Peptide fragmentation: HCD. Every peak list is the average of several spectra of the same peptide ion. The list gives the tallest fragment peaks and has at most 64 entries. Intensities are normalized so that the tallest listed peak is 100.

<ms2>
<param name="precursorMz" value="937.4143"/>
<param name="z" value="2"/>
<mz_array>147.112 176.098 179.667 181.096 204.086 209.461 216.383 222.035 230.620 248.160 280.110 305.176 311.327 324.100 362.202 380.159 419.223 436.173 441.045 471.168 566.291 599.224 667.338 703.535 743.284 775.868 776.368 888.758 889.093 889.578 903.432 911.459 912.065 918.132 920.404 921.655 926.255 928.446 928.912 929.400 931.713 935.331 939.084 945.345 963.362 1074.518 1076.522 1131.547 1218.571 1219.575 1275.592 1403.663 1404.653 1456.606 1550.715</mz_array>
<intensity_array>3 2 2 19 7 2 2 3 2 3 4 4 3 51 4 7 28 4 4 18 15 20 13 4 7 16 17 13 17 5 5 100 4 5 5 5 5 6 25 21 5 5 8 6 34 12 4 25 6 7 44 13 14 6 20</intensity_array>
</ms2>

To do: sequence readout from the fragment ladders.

Precursor record: m/z 937.4143 | charge 2+ | neutral mass 1872.814 Da.

y ladder (C-terminus first), start = water + proton (19.018):
y1 147.112: +128.094 = K
y2 248.160: +101.048 = T
y3 305.176: +57.016 = G
y4 362.202: +57.026 = G
y5 419.223: +57.021 = G
y6 566.291: +147.068 = F
y7 667.338: +101.047 = T
y9 911.459: +244.121 = a gap that could be F + P, or L/I + M
y10 1074.518: +163.059 = Y
y11 1131.547: +57.029 = G
y12 1218.571: +87.024 = S
y13 1275.592: +57.021 = G
y14 1403.663: +128.071 = Q
y15 1550.715: +147.052 = F
The gap from the last y ion to the whole peptide (MH+) is 323.11, which corresponds to a gap (residues unknown)

With a proton (1.007) as the starting point, the b ladder from the N-terminus reads:
b(n) 324.100: +323.093 = a gap (residues unknown)
b(n) 471.168: +147.068 = F
b(n) 599.224: +128.056 = Q
b(n) 743.284: +144.060 = a gap that could be G + S
b(n) 963.362: +220.078 = a gap that could be G + Y

Reading, N- to C-terminus: [gap 323.093]FQGSGY[gap 244.121]TFGGGTK (unresolved stretches are given as masses).

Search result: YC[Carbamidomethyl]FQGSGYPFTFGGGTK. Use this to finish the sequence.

YC[Carbamidomethyl] accounts for the 323.093 gap (calc. 323.094).
PF accounts for the 244.121 gap (calc. 244.121).
The peptide's calculated mass is 1872.814 Da.

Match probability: 99%
Peaks accounted for:
- y1, 147.112
- y2, 248.160
- y3, 305.176
- b2, 324.100
- y4, 362.202
- y5, 419.223
- b3, 471.168
- y6, 566.291
- b4, 599.224
- y7, 667.338
- b6, 743.284
- y15++, 775.868
- y15++ 13C, 776.368
- y9, 911.459
- b8-H2O, 945.345
- b8, 963.362
- y10, 1074.518
- y11, 1131.547
- y12, 1218.571
- y12 13C, 1219.575
- y13, 1275.592
- y14, 1403.663
- y14 13C, 1404.653
- y15, 1550.715